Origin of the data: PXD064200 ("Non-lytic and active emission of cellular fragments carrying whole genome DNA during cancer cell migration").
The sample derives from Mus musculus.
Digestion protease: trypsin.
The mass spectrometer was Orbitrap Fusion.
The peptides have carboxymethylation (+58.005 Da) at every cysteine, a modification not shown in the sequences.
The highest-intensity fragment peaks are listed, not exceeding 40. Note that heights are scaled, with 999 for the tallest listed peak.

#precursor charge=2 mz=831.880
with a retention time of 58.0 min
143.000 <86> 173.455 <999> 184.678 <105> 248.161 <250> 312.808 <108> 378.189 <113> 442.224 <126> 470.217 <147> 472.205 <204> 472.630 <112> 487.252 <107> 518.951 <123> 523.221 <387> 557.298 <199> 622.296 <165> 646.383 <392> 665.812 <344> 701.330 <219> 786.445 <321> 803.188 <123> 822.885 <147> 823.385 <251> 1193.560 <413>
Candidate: FNAHGDANTIVCNTK (confidence 90%)
Formula: C69H107N21O25S; Share of listed intensity explained: 45%; Protein: Galectin-1 (Lgals1, P16045); Residues: 50-64; Stretches of unproven order: F1-N2, G5-I10, C12-N13, T14-K15
Ion assignments:
y2	248.161
y4	523.221
y5	622.296
y11	1193.560
y12++	665.812
y13++	701.330
b4	470.217
a4	442.224
prec-H2O++	822.885
prec-H2O++ isotope	823.385